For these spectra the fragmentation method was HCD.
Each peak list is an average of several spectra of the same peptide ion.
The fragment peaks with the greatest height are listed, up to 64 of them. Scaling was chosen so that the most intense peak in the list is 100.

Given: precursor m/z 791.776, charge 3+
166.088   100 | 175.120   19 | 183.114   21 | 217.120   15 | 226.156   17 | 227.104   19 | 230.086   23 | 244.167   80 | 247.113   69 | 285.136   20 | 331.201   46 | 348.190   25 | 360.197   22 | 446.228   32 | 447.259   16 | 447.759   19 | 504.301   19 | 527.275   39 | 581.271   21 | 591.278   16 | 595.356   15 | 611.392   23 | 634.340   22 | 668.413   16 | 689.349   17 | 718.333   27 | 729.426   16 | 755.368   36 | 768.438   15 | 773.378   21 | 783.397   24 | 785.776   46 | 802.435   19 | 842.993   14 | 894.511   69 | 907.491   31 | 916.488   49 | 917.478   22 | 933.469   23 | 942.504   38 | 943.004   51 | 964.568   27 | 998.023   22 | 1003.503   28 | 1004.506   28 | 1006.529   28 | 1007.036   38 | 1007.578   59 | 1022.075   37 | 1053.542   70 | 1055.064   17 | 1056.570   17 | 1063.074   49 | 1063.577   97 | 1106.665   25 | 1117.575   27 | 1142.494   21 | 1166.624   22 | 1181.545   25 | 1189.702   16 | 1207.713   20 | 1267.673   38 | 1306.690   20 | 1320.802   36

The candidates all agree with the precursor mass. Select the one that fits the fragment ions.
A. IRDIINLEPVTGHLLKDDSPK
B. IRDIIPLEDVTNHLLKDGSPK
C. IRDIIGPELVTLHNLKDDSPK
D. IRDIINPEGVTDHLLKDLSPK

C (IRDIIGPELVTLHNLKDDSPK).

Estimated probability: 0.99
Peaks accounted for: 244.167 -> y2+ | 331.201 -> y3+ | 446.228 -> y4+ | 689.349 -> y6+ | 802.435 -> y7+ | 916.488 -> y8+ | 1053.542 -> y9+ | 527.275 -> y9++ | 1166.624 -> y10+ | 1267.673 -> y11+ | 634.340 -> y11++ | 611.392 -> b5+ | 668.413 -> b6+ | 894.511 -> b8+ | 447.759 -> b8++ | 504.301 -> b9++ | 1106.665 -> b10+ | 1207.713 -> b11+ | 1320.802 -> b12+ | 729.426 -> b13++ | 842.993 -> b15++ | 964.568 -> b17++ | 1022.075 -> b18++ | 226.156 -> y2-H2O+ | 1189.702 -> b11-H2O+ | 595.356 -> b11-H2O++ | 785.776 -> precursor-H2O+++ | 227.104 -> internal PE | 917.478 -> y8+ 13C